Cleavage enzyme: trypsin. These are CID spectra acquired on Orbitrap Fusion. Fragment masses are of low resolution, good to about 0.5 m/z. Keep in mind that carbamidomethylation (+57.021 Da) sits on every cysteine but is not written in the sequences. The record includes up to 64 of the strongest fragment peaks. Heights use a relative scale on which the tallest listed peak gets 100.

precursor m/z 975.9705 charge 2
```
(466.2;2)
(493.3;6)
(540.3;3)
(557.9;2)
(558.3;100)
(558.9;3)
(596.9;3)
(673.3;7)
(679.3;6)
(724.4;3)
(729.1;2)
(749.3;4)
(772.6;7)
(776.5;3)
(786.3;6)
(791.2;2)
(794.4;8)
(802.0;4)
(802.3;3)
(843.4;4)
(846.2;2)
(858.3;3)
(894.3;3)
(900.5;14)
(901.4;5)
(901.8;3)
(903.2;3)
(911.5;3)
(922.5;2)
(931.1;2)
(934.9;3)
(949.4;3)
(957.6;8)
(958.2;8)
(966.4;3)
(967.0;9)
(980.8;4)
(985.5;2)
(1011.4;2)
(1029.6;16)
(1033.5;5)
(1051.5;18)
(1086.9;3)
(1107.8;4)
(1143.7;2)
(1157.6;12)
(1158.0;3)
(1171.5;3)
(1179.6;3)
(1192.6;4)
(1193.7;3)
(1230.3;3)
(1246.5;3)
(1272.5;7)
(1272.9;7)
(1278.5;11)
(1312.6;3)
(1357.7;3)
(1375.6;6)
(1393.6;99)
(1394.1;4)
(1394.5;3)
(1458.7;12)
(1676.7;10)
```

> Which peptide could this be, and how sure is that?
YSEIWDKEGAVDPSVGAK
Match confidence: confident
Alternative assignments: none

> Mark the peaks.
493.3: b4+, 540.3: y6-H2O+, 558.3: y6+, 673.3: y7+, 679.3: b5+, 772.6: y8+, 776.5: b6-H2O+, 794.4: b6+, 843.4: y9+, 900.5: y10+, 901.4: y10+ isotope, 922.5: b7+, 967.0: p-H2O++, 1029.6: y11+, 1033.5: b8-H2O+, 1051.5: b8+, 1157.6: y12+, 1179.6: b10+, 1278.5: b11+, 1375.6: b12-H2O+, 1393.6: b12+, 1458.7: y14+, 1676.7: b15+

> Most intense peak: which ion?
The peak at m/z 558.3 comes from y6+, that is, the last 6 residues (PSVGAK), charge 1+.

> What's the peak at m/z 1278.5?
mz=1278.5; ion=b11+; description=the first 11 residues (YSEIWDKEGAV), charge 1+

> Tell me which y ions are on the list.
y6, y7, y8, y9, y10, y11, y12 and y14.